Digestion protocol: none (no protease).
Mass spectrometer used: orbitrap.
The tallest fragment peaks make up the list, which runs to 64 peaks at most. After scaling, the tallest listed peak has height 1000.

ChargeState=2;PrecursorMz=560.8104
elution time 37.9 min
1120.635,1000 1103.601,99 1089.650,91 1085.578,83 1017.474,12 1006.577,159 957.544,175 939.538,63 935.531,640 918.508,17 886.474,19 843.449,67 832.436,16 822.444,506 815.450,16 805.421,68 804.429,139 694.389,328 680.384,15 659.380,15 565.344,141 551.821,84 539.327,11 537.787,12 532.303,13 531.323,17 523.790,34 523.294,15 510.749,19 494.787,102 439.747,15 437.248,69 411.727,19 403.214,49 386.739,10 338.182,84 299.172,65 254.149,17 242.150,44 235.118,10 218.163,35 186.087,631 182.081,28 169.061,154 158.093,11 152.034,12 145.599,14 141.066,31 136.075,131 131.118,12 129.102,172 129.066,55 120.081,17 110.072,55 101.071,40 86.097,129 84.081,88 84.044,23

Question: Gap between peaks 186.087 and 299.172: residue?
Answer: Subtraction gives 113.085, which matches the residue mass of leucine or isoleucine (L/I) (113.084).

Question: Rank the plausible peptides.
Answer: GQIQEKVRY (very strong)

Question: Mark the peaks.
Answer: 182.081: y1 +Y | 338.182: y2 +R | 437.248: y3 +V | 565.344: y4 +K | 694.389: y5 +E | 822.444: y6 +Q | 411.727: y6++ | 935.531: y7 +I | 532.303: y8++ +Q | 186.087: b2 +GQ | 299.172: b3 +I | 939.538: b8 | 804.429: y6-H2O | 805.421: y6-NH3 | 403.214: y6-NH3++ | 918.508: y7-NH3 | 523.294: y8-H2O++ | 523.790: y8-NH3++ | 169.061: b2-NH3 | 158.093: a2 | 242.150: int(QI) | 84.044: imm E-H2O | 84.081: imm K-NH3 | 86.097: imm L/I | 101.071: imm Q | 136.075: imm Y

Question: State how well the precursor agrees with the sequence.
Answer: We calculate m/z 560.8091, so the error is +2.3 ppm.